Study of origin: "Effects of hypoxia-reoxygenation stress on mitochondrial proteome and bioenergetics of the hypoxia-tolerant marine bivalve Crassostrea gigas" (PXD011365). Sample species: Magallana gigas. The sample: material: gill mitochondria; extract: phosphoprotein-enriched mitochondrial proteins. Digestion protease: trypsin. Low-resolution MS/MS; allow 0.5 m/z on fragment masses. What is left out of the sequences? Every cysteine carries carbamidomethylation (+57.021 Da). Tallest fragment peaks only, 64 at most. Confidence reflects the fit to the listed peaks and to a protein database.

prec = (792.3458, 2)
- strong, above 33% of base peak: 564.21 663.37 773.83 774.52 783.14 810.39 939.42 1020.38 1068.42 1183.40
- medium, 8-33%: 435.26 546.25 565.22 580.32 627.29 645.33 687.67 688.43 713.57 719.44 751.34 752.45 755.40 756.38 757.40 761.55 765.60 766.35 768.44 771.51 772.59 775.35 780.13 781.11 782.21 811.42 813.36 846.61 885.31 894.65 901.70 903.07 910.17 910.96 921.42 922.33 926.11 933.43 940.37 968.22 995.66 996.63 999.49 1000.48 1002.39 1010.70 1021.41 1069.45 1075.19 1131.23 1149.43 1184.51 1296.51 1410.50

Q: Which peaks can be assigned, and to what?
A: y3 435.26 | y4-H2O 546.25 | y4 564.21 | y4 13C 565.22 | b6-H2O 627.29 | b6 645.33 | y5 663.37 | y11++ 713.57 | b7-H2O 756.38 | b7-H2O 13C 757.40 | b7 774.52 | b7 13C 775.35 | p-H2O++ 783.14 | y6 810.39 | y6 13C 811.42 | b8 921.42 | b8 13C 922.33 | y7 939.42 | y7 13C 940.37 | b9-H2O 1002.39 | b9 1020.38 | b9 13C 1021.41 | y8 1068.42 | y8 13C 1069.45 | b10 1149.43 | y9 1183.40 | y9 13C 1184.51 | y10 1296.51

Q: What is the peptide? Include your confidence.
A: GTELDEEFVEMER
Assignment confidence: confident

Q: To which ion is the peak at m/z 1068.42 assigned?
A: The identity of the m/z 1068.42 peak is y8: the last 8 residues (EEFVEMER), charge 1+.

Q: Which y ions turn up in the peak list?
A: y3, y4, y5, y6, y7, y8, y9, y10 and y11.

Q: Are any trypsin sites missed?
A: No.